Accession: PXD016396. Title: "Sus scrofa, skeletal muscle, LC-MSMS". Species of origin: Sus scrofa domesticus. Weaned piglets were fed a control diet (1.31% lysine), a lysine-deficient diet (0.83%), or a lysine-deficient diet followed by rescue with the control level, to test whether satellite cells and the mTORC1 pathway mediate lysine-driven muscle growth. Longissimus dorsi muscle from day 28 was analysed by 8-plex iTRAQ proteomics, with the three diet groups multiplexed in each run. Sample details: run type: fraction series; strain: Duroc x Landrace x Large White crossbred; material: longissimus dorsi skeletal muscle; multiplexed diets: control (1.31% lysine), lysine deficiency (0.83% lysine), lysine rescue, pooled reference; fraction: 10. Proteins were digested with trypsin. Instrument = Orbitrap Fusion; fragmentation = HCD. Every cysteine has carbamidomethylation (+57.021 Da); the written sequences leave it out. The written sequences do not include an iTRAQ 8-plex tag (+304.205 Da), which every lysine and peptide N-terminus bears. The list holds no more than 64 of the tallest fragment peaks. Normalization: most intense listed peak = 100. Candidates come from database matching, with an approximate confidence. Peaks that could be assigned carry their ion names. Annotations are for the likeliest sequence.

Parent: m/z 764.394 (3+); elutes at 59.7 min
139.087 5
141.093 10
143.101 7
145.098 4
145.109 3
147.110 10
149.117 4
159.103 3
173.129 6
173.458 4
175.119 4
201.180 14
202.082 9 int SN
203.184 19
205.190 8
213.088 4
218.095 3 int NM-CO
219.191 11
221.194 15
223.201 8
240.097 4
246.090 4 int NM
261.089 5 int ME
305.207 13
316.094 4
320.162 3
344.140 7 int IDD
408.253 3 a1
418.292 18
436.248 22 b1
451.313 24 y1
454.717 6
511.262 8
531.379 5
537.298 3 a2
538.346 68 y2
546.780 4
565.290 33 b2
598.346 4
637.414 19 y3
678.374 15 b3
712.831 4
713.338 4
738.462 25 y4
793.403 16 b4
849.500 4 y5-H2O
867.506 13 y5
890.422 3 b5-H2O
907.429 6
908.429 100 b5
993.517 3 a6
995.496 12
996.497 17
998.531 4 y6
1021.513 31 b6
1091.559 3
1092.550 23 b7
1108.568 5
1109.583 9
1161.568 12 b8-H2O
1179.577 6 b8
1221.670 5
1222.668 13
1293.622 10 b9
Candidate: MEIDDLASNMETVSK (prob. 99%)
Theoretical neutral mass: 2290.1646 Da | Matched intensity: 62% | Backbone bonds with an ion: 14 of 14 | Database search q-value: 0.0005 | Neutral mass: 2290.160 Da